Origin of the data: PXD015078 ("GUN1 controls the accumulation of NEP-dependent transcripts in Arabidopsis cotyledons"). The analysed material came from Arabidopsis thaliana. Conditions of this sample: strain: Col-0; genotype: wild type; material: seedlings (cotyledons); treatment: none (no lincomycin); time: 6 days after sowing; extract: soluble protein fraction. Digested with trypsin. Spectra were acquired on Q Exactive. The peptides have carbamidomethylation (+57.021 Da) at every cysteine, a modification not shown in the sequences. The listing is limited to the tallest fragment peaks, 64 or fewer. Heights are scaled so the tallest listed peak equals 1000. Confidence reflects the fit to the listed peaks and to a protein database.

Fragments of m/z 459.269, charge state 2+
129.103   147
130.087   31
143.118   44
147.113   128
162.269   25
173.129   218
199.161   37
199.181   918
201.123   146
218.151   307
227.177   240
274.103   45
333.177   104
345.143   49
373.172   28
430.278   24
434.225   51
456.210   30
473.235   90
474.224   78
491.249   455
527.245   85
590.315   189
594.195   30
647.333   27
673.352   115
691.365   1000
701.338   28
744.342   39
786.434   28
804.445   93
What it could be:
* IITVGTDAK, confident, 99%
Mods: none | Elemental formula: C40H72N10O14 | Theoretical neutral mass: 916.5229 Da | Matched intensity: 88% | Cleavages seen: 8 of 8 | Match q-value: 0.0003 | Observed mass: 916.523 Da | Order taken from the database: none
Marked peaks:
- y1+, 147.11
- y2+, 218.15
- y3+, 333.18
- y4+, 434.23
- y5+, 491.25
- y6+, 590.32
- y7+, 691.37
- y8+, 804.45
- b2+, 227.18
- y1-H2O+, 129.10
- y1-NH3+, 130.09
- y2-NH3+, 201.12
- y5-H2O+, 473.24
- y5-NH3+, 474.22
- y7-H2O+, 673.35
- y8-H2O+, 786.43
- a2+, 199.18
- int(GTD), 274.10
- int(GTDA), 345.14
- int(VGTD), 373.17